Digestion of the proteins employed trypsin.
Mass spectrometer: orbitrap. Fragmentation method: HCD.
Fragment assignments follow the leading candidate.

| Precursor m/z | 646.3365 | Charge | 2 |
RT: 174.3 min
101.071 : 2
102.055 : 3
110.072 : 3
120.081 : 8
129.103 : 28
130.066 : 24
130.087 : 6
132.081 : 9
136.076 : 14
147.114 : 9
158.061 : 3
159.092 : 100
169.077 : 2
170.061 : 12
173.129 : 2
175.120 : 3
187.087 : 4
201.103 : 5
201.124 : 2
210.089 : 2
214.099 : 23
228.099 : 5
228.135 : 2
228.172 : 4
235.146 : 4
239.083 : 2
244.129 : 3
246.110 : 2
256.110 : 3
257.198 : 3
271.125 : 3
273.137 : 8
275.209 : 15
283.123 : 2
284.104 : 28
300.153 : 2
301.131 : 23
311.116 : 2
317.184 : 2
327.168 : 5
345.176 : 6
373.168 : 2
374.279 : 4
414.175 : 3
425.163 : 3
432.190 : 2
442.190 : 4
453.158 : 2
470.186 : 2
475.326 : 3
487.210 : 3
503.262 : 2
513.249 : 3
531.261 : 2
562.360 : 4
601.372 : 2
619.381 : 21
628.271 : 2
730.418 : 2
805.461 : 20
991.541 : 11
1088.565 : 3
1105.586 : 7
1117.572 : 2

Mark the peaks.
y_1 +K: 147.114
y_2 +K: 275.209
y_3 +V: 374.279
y_4 +T: 475.326
y_5 +S: 562.360
y_6 +G: 619.381
y_7 +W: 805.461
y_8 +W: 991.541
y_9 +N: 1105.586
b_2 +WN: 301.131
b_3 +W: 487.210
y_1-H2O: 129.103
y_1-NH3: 130.087
y_2-H2O: 257.198
y_6-H2O: 601.372
y_9-NH3: 1088.565
b_2-H2O: 283.123
b_2-NH3: 284.104
b_3-NH3: 470.186
a_2: 273.137
internal-TV-CO: 173.129
internal-TV: 201.124
internal-GST-H2O: 228.099
internal-VK: 228.172
internal-GST: 246.110
internal-GSTV: 345.176
internal-WW: 373.168
internal-WGST: 432.190
imm W: 159.092

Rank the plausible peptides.
WNWWGSTVKK, firm, 99%